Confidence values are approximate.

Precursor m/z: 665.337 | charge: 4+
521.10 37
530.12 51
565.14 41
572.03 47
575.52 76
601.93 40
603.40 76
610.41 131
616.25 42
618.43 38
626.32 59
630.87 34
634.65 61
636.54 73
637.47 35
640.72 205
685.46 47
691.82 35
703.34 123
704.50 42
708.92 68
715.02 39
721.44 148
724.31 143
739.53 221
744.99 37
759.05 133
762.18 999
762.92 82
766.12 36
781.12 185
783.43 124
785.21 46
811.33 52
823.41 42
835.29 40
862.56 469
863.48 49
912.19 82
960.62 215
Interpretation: SSTVPPGLPVYLDLC[Carbamidomethyl]YIPNHSNSK
Certainty: very likely
Modifications: carbamidomethylation on C15 | Chemical formula: C119H184N30O37S | Calculated mass: 2657.3159 Da | Share of listed intensity explained: 66% | Bonds covered: 9 of 23 | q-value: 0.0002
Identified fragments: 610.41 y10++ | 626.32 b7 | 640.72 y16+++ | 721.44 b8-H2O | 724.31 y12++ | 739.53 b8 | 762.18 y20+++ | 781.12 y13++ | 783.43 y7 | 862.56 y14++ | 912.19 y15++ | 960.62 y16++

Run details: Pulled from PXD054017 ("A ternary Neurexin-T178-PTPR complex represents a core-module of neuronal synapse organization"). Species listed for the study: Mus musculus and Rattus norvegicus. Sample conditions: material: brain membrane fraction; treatment: affinity purification with anti-GBRG2; method: Orbitrap Elite, CID top10. The digest was prepared with trypsin. Tandem mass spectra were obtained by CID. Fragment m/z values are accurate only to about 0.5.